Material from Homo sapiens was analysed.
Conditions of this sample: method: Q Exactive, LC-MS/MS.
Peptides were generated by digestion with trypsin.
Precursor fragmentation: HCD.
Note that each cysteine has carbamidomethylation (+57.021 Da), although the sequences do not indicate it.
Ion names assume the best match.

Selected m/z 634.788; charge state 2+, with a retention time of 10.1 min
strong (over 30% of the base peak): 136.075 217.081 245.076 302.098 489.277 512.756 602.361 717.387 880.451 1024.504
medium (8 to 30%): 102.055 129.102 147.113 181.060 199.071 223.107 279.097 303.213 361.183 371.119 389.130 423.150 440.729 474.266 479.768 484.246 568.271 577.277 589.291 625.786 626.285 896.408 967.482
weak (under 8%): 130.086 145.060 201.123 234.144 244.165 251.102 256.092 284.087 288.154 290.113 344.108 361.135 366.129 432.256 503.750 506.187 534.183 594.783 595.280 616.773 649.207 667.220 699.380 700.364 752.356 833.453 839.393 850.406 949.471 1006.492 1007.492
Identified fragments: Imm-E at 102.055 | y1-H2O at 129.102 | y1-NH3 at 130.086 | Imm-Y at 136.075 | int. GS at 145.060 | y1 at 147.113 | a2 at 217.081 | int. SY-CO at 223.107 | b2 at 245.076 | int. SY at 251.102 | int. YD at 279.097 | b3-H2O at 284.087 | b3 at 302.098 | y2 at 303.213 | a4 at 361.135 | int. SYD at 366.129 | b4-H2O at 371.119 | b4 at 389.130 | int. GSYD at 423.150 | y3 at 432.256 | y7(2+) at 440.729 | y8(2+) at 484.246 | y4 at 489.277 | y9-H2O(2+) at 503.750 | y9(2+) at 512.756 | b5-H2O at 534.183 | y10-H2O(2+) at 568.271 | y10(2+) at 577.277 | y5 at 602.361 | precursor-H2O(2+) at 625.786 | precursor-H2O(2+) M+1 at 626.285 | b6-H2O at 649.207 | b6 at 667.220 | y6-H2O at 699.380 | y6-NH3 at 700.364 | y6 at 717.387 | y7 at 880.451 | y8-H2O at 949.471 | y8 at 967.482 | y9-H2O at 1006.492 | y9-H2O M+1 at 1007.492 | y9 at 1024.504
Interpretation: DEGSYDLGERK
Probability: 0.90
Not ruled out: none found
Mods: none
Explained intensity: 85%
Cleavages seen: 10 of 10
Taxon: Homo sapiens
Measured neutral mass: 1267.561 Da
Residues whose order the peaks leave open: none